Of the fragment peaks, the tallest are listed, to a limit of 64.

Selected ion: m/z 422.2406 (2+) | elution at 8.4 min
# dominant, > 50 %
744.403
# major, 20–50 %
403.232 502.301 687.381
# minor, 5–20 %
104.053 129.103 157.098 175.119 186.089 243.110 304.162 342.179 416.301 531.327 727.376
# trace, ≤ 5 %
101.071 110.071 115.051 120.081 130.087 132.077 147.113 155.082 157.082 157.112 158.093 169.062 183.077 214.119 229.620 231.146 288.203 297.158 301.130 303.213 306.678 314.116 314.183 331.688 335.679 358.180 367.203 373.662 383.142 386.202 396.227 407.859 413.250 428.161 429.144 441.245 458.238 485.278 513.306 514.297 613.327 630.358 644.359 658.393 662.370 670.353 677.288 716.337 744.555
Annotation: y1 +R at 175.12, y2 +E at 304.16, y3 +V at 403.23, y4 +V at 502.30, y5 +Q at 630.36, y6 +G at 687.38, y7 +G at 744.40, b2 +VG at 157.10, b3 +G at 214.12, b4 +Q at 342.18, b5 +V at 441.25, y1-NH3 at 158.09, y3-NH3 at 386.20, y4-NH3 at 485.28, y5-NH3 at 613.33, y5-H2O 2+ at 306.68, y6-NH3 at 670.35, y6-NH3 2+ at 335.68, y7-NH3 at 727.38, a2 at 129.10, a4 at 314.18, a5 at 413.25, int. GG at 115.05, int. GQ at 186.09, int. GGQ at 243.11, imm. Q at 101.07
Proposed sequence: VGGQVVER
Confidence in the match: 0.99
Elemental formula: C35H62N12O12 | Calculated monoisotopic mass: 842.4610 Da | Explained intensity: 73% | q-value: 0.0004 | Specificity: one end was not made by the enzyme | Residues the ladder does not order: none

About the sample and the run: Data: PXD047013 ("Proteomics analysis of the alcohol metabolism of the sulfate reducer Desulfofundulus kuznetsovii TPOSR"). Material from Desulfofundulus sp. TPOSR was analysed. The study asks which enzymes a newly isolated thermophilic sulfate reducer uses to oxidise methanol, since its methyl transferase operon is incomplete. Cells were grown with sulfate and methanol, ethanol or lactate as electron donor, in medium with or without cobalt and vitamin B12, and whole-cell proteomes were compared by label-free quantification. Sample conditions: strain: TPOSR (DSM 110707); genome: GCF_011393055.1; material: cells; treatment: methanol (20 mM) as electron donor; time: mid-exponential phase. enzyme=trypsin. The fragmentation method was HCD, and the measurements were made on Orbitrap Exploris 480.